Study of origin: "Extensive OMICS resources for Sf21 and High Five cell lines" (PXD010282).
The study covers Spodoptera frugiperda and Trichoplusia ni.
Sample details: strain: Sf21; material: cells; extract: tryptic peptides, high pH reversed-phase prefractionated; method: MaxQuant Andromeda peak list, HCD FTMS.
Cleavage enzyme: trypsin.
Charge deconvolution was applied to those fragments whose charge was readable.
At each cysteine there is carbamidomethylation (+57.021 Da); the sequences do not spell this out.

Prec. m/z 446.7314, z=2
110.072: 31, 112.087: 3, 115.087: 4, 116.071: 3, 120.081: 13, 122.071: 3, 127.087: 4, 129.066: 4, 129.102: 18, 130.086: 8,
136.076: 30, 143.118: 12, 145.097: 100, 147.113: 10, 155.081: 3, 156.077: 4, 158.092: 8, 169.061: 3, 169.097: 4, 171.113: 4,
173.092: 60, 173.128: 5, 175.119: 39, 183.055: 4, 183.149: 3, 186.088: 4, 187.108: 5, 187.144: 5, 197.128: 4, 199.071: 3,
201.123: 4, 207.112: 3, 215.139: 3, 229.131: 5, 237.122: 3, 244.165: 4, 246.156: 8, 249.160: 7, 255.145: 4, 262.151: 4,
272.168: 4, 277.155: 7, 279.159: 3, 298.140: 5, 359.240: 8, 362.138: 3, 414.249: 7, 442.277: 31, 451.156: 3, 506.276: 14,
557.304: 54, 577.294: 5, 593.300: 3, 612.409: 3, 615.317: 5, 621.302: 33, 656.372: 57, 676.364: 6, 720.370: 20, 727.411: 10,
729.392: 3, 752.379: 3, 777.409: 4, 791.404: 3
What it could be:
1) TAVDM[+15.9949]IAR (very strong)
Chemical formula: C36H65N11O13S
Calculated mass: 891.4484 Da
Mass error: -0.2 ppm
Bonds covered: 7 of 7
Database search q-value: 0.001
Order not shown by the fragments: none
Peak assignments: a2 145.10 | b2 173.09 | y6-CH4SO 656.37 | y5-CH4SO 557.30 | y1 175.12 | y5 621.30 | y4-CH4SO 442.28 | y6 720.37 | y4 506.28 | int. AV-CO 143.12 | y7-CH4SO 727.41 | y2 246.16 | y3 359.24 | y1-NH3 158.09 | y2-NH3 229.13 | int. AV 171.11 | a3 244.17 | R-NH3 immonium 112.09 | int. VDM[+15.9949] 362.14 | b2-H2O 155.08 | y7 791.40